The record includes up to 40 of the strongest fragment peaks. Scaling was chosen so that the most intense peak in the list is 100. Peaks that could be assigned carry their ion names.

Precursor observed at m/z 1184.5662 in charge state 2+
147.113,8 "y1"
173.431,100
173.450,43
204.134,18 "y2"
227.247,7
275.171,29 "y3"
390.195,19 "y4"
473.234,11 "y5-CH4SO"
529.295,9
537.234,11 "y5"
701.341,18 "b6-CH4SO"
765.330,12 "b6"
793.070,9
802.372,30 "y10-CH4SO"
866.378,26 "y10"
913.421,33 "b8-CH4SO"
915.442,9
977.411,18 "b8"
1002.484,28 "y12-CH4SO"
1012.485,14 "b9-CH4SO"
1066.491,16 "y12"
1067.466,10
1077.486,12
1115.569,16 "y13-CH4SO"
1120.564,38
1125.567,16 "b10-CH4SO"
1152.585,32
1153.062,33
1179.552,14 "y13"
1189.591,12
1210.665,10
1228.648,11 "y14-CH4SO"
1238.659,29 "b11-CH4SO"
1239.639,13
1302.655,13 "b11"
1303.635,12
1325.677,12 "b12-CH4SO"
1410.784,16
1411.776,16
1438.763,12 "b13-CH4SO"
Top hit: AM[+15.9949]REFNPDVIISIGGGSAM[+15.9949]DAGK (prob. 90%)
Monoisotopic mass: 2367.1199 Da; Bond coverage: 10 of 22; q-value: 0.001; Taxon: Clostridioides difficile; Order taken from the database: A1-N6, P7-D8, V9-I10, S12-I13, G14-A18

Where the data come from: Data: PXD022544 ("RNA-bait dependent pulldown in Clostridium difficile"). Origin (species): Clostridioides difficile 630. Peptides were produced with trypsin as the protease. MS2 spectra: HCD, acquired on Orbitrap Fusion.